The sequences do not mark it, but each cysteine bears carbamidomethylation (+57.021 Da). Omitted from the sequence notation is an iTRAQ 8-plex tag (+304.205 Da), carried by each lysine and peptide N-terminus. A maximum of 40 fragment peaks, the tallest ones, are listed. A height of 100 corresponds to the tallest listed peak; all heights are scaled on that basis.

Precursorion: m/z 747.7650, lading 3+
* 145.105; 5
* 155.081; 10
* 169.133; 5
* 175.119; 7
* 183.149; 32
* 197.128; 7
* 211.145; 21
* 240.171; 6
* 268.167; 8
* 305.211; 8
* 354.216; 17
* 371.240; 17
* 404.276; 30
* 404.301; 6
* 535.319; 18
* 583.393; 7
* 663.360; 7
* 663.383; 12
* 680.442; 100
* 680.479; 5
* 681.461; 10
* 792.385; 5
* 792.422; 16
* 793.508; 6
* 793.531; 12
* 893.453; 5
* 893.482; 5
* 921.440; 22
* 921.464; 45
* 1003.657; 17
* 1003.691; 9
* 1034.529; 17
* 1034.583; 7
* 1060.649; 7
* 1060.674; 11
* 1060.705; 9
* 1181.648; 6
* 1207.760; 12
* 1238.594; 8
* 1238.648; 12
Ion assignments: y6 680.442, b5 921.464, PI-CO internal 183.149, b1 404.276, PI internal 211.145, b2 535.319, y3-NH3 354.216, y3 371.240, y9 1003.657, b6 1034.529, b4 792.422, y7 793.531, b3 663.383, y11 1207.760, b8 1238.648, y10 1060.674, GP internal 155.081, GPI internal 268.167, whole tag 305.211, y1 175.119, VP internal 197.128, y5 583.393, VP-CO internal 169.133
Top hit: VMQEEIFGPILPIVPVR (99%)
Modifications: only the fixed ones; Formula: C98[13C]7H173N24[15N]O26S; Mass error: -7.9 ppm; Matched intensity: 78%; Source protein: Aldehyde dehydrogenase (ALDH3A2, A0ABI7XY13); Order not fixed by the main ion series: P9-I10, I13-V14, P15-V16

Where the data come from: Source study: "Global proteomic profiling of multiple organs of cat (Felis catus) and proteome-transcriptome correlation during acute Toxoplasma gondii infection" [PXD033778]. Material from Felis catus was analysed. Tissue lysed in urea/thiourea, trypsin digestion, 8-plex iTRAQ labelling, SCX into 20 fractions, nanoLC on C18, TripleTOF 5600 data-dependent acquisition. Experimental condition: time: 7 days post-infection. Proteins were subjected to digestion with trypsin. MS/MS acquired on TripleTOF 5600.